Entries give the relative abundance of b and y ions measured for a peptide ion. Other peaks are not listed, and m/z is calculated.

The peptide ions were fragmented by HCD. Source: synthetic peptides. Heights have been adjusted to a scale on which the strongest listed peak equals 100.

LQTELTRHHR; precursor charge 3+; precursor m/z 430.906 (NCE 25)
175.119 / 5% y1
225.122 / 5% y3²⁺
242.150 / 10% b2
410.238 / 4% y6²⁺
474.760 / 5% y7²⁺
525.284 / 100% y8²⁺
589.313 / 32% y9²⁺

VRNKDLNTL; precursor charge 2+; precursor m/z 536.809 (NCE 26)
233.150 / 42% y2
256.177 / 8% b2
347.193 / 8% y3
363.716 / 8% b6²⁺
370.220 / 4% b3
420.738 / 31% b7²⁺
460.277 / 10% y4
471.262 / 100% b8²⁺
498.315 / 12% b4
613.342 / 50% b5
726.426 / 44% b6
817.441 / 6% y7
840.469 / 58% b7

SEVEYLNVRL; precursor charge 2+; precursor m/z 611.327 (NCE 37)
217.082 / 100% b2
288.203 / 9% y2
316.150 / 14% b3
387.271 / 7% y3
445.193 / 4% b4
501.314 / 38% y4
614.398 / 41% y5
777.462 / 79% y6
906.504 / 76% y7
1005.573 / 42% y8

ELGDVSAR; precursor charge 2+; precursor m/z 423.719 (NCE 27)
175.119 / 9% y1
216.632 / 4% y4²⁺
243.134 / 6% b2
246.156 / 14% y2
333.188 / 71% y3
359.198 / 4% y7²⁺
432.257 / 57% y4
547.283 / 15% y5
604.305 / 100% y6
717.389 / 4% y7

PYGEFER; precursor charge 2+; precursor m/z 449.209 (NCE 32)
175.119 / 26% y1
261.123 / 9% b2
304.162 / 4% y2
318.145 / 3% b3
451.230 / 14% y3
580.273 / 6% y4
637.294 / 100% y5
800.357 / 97% y6

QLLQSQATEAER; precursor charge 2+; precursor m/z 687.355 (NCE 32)
175.119 / 18% y1
242.150 / 42% b2
304.162 / 4% y2
355.234 / 26% b3
375.199 / 15% y3
483.293 / 2% b4
504.241 / 10% y4
510.241 / 2% y9²⁺
605.289 / 25% y5
676.326 / 37% y6
804.385 / 27% y7
891.417 / 100% y8
1019.475 / 65% y9
1132.559 / 67% y10
1245.643 / 4% y11

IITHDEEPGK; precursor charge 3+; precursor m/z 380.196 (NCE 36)
147.113 / 24% y1
204.134 / 34% y2
227.175 / 1% b2
301.187 / 100% y3
406.183 / 33% y7²⁺
430.230 / 3% y4
456.707 / 10% y8²⁺
559.272 / 6% y5
674.299 / 21% y6
811.358 / 7% y7
912.406 / 2% y8

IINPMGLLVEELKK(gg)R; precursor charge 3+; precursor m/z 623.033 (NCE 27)
175.119 / 1% y1
227.175 / 19% b2
341.218 / 10% b3
417.257 / 2% y2
545.352 / 1% y3
564.840 / 2% y8²⁺
621.382 / 1% y9²⁺
626.333 / 2% b6
649.893 / 8% y10²⁺
658.436 / 1% y4
715.413 / 7% y11²⁺
763.940 / 81% y12²⁺
787.478 / 2% y5
820.961 / 100% y13²⁺
877.503 / 11% y14²⁺
916.521 / 4% y6
1015.589 / 4% y7
1128.674 / 3% y8
1298.779 / 2% y10

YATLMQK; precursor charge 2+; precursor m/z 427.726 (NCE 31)
147.113 / 39% y1
235.108 / 51% b2
275.171 / 38% y2
336.155 / 12% b3
406.212 / 63% y3
519.296 / 26% y4
580.280 / 4% b5
620.344 / 100% y5
691.381 / 67% y6

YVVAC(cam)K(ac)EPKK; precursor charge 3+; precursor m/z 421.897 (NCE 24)
147.113 / 4% y1
263.139 / 18% b2
362.207 / 1% b3
372.261 / 9% y3
416.223 / 22% y6²⁺
451.742 / 38% y7²⁺
501.276 / 100% y8²⁺
550.810 / 20% y9²⁺
671.409 / 9% y5
831.439 / 18% y6
902.476 / 16% y7

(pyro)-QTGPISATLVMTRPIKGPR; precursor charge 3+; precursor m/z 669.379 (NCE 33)
175.119 / 2% y1
367.161 / 7% b4
480.245 / 4% b5
528.311 / 4% y9²⁺
567.277 / 3% b6
577.845 / 5% y10²⁺
634.387 / 6% y11²⁺
667.425 / 3% y6
684.911 / 18% y12²⁺
720.429 / 30% y13²⁺
763.945 / 100% y14²⁺
820.487 / 9% y15²⁺
869.014 / 1% y16²⁺

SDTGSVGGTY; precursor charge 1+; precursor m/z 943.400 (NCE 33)
182.081 / 11% y1
283.129 / 26% y2
304.114 / 15% b3
448.167 / 100% b5
496.240 / 15% y5
547.236 / 47% b6
604.257 / 16% b7
762.326 / 15% b9

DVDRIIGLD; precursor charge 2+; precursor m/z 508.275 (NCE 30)
134.045 / 28% y1
215.103 / 7% b2
247.129 / 11% y2
304.150 / 6% y3
385.214 / 6% b7²⁺
486.231 / 15% b4
599.315 / 22% b5
686.420 / 3% y6
712.399 / 47% b6
769.420 / 100% b7
801.446 / 31% y7
882.504 / 26% b8